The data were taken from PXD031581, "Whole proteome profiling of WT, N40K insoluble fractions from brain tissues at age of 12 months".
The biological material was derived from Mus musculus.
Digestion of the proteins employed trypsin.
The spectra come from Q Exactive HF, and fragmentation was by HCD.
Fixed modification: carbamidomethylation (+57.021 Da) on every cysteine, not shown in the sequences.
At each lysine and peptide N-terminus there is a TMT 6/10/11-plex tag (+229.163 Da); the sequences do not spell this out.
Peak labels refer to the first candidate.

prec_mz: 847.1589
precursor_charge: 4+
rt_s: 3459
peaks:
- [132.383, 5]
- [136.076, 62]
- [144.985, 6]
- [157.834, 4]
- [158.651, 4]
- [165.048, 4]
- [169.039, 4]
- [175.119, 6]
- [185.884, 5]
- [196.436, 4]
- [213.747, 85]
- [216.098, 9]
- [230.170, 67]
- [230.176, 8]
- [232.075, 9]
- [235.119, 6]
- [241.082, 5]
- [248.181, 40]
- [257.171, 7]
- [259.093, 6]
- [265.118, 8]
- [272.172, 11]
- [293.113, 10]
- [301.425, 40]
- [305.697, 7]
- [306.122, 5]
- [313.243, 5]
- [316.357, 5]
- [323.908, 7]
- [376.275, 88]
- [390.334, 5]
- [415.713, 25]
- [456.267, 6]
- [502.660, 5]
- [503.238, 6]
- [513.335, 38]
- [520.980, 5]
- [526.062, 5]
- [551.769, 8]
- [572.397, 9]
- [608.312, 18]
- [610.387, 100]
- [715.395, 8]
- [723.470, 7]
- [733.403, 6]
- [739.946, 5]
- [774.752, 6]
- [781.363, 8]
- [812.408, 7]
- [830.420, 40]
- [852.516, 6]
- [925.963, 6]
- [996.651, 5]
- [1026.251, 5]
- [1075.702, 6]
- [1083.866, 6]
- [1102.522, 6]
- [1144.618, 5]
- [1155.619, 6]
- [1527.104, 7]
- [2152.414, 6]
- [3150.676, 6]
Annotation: 136.076 = imm Y, 216.098 = internal-SQ, 230.170 = whole tag, 232.075 = internal-CA, 235.119 = internal-PH, 241.082 = internal-EE-H2O, 257.171 = y2²⁺, 259.093 = internal-EE, 265.118 = internal-YT, 293.113 = internal-YE, 305.697 = y3²⁺, 376.275 = y1, 415.713 = b5²⁺, 513.335 = y2, 551.769 = b8²⁺, 608.312 = b9²⁺, 610.387 = y3, 715.395 = b4, 723.470 = y4, 812.408 = b5-H2O, 830.420 = b5, 852.516 = y5, 1102.522 = b8, 1144.618 = y7
Likeliest peptide: AREEN(deam)GSQLYTTNMCAGQYEELPHK
ID confidence: 90%
Formula: C138[13C]8H227N37[15N]2O49S2; Theoretical neutral mass: 3384.6120 Da; Precursor mass error: -1.6 ppm; Explained intensity: 60%; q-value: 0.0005; Protein match: Metabotropic glycine receptor (Gpr158, Q8C419); Protein positions: 1093-1117; Organism: Mus musculus; Order not fixed by the main ion series: A1-E4, G6-Q8, Y10-Q18, Y19-E20